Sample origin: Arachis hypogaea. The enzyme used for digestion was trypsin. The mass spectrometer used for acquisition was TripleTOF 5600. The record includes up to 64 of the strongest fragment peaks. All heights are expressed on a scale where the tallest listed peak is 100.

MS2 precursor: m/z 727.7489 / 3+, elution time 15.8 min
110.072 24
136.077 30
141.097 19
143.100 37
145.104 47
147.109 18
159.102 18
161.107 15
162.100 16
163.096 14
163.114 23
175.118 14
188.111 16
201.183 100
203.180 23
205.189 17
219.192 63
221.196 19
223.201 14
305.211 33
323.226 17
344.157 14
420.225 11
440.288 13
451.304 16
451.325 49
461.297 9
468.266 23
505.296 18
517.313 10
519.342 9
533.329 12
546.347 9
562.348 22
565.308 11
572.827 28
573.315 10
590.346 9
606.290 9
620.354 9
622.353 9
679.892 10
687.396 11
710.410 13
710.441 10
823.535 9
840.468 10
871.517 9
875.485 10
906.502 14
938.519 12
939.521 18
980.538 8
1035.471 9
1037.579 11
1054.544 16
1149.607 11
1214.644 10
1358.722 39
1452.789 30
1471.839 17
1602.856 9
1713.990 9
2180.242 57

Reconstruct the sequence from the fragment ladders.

The precursor appears at m/z 727.7489 with charge 3+; its neutral mass is 2180.225 Da.

Series: y; read from: C-terminus; start: water plus a proton (19.018):
y1 451.325: +432.307 = K(+304.21)
y3 710.410: +259.085 = a gap that could be C(+57.02) + V, or M + Q
y5 938.519: +228.109 = a gap that could be D + L/I, or E + V, or M + P
y6 1037.579: +99.060 = V
The whole peptide (MH+) lies 1143.65 above the last y ion, matching residues left unassigned

b ions in order from the N-terminus, measured from a proton (1.007):
b1 468.266: +467.259 = Y with the terminal +304.21
b? 1358.722: +890.456 = residues left unassigned
b? 1602.856: +244.134 = a gap that could be F + P, or L/I + M
Subtract the last b ion from the whole peptide (MH+, less water): 560.37 = a gap that could be K(+304.21) + Q

Joining the ladders at b 468.266 and y 1037.579: 676.39 = residues left unassigned
Joining the ladders at b 1358.722 and y 938.519: 115.00 = D
Joining the ladders at b 1358.722 and y 710.410: 113.11 = L/I
Joining the ladders at b 1602.856 and y 710.410: 131.03 = M
Joining the ladders at b 1602.856 and y 451.325: 128.06 = Q

Reading, N- to C-terminus: (+304.21)-Y[676.39]VDLMQK(+304.21) (unresolved stretches are given as masses). I and L are not distinguished.

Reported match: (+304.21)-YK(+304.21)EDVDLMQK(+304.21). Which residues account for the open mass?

676.39: K(+304.21)ED, 676.370 by calculation
Peptide mass: 2180.228 Da (calculated).

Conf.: near certain, 99%
Identified fragments: 451.33 = y_1, 710.41 = y_3, 938.52 = y_5, 1037.58 = y_6, 1713.99 = y_9, 468.27 = b_1, 572.83 = b_4++, 622.35 = b_5++, 1358.72 = b_6, 1471.84 = b_7, 1602.86 = b_8, 562.35 = y_2-NH3, 440.29 = a_1, 136.08 = imm. Y, 305.21 = whole tag